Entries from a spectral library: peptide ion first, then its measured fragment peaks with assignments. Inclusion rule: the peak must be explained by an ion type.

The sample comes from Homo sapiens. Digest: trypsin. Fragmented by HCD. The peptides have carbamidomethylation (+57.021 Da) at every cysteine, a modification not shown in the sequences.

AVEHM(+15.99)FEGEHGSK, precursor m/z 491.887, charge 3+
110.0722	22	imm. H
120.0821	4	imm. F
129.1030	16	y1-H2O
143.1183	100	a2
147.1131	8	y1
171.1133	44	b2
214.6169	5	y4^2
234.1431	3	y2
291.1677	19	y3
307.6483	5	y6^2
396.1342	4	internal EHM(+15.99)-H2O
414.1436	4	internal EHM(+15.99)
428.2269	17	y4
470.5533	7	prec-CH4SO^3
555.7525	21	y10-CH4SO^2
579.2454	6	y10-NH3^2
587.7497	24	y10^2
614.2944	35	y6
620.2742	17	y11-CH4SO^2
643.2675	35	y11-H2O^2
652.2774	31	y11^2
669.8101	7	y12-CH4SO^2
701.8087	24	y12^2
743.3380	18	y7
890.4011	22	y8
973.4337	20	y9-CH4SO
1037.4465	7	y9
Certainty: 99%